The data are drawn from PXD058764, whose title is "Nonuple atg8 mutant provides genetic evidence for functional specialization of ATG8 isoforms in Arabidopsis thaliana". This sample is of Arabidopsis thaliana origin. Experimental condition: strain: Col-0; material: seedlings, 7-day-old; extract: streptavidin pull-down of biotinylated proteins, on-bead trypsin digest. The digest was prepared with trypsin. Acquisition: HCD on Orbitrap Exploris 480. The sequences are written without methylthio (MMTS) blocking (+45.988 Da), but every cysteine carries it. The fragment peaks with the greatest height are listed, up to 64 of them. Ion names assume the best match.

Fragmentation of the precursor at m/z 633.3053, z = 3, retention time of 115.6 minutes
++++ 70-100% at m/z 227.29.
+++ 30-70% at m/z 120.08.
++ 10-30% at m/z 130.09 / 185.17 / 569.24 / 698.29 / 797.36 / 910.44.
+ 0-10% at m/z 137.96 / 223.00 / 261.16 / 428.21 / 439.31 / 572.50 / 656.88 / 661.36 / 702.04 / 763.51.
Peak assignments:
- 120.08: Imm-F
- 130.09: y1-NH3+
- 428.21: internal AQLD
- 569.24: y5+
- 698.29: y6+
- 797.36: y7+
- 910.44: y8+
What it could be:
  AAQLDNVEFLVESCSVK	probable, 90%
Modified residues: only the fixed ones | Calculated mass: 1896.8961 Da | Precursor error: -1.1 ppm | Intensity explained: 41% | Backbone bonds with an ion: 4 of 16 | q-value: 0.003 | Stretches of unproven order: A1-F9, S13-K17